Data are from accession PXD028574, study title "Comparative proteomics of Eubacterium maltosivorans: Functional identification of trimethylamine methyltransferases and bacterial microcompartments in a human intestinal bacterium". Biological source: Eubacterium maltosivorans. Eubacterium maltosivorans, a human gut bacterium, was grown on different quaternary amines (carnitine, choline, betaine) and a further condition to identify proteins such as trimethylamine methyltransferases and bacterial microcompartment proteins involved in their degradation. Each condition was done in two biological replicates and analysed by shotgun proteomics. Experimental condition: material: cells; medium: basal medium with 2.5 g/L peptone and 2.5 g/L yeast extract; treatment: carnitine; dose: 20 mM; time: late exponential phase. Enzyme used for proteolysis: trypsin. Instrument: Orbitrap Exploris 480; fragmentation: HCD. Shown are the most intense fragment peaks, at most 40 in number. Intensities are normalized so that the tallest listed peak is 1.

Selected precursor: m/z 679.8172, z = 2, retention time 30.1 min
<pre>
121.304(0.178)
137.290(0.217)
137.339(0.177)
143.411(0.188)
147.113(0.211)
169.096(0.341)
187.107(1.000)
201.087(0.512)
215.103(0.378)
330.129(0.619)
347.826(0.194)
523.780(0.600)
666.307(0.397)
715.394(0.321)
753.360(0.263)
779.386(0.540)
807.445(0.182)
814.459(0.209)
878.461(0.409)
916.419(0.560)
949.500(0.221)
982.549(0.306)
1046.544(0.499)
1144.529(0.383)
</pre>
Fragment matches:
y1: 147.113
a2: 187.107
b2: 215.103
b3: 330.129
y5: 753.360
y6: 916.419
y8: 1144.529
Best candidate: DVDIYEQWYK, 99%
Modifications: none
Formula: C64H87N13O20
Calculated mass: 1357.6190 Da
Share of listed intensity explained: 38%
Bonds covered: 5 of 9
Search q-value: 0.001
Protein: N-acetyl-gamma-glutamyl-phosphate reductase (argC, A0A4P9C4X8)
Species: Eubacterium maltosivorans
Neutral mass: 1357.620 Da
Residues whose order the peaks leave open: D1-V2, E6-Y9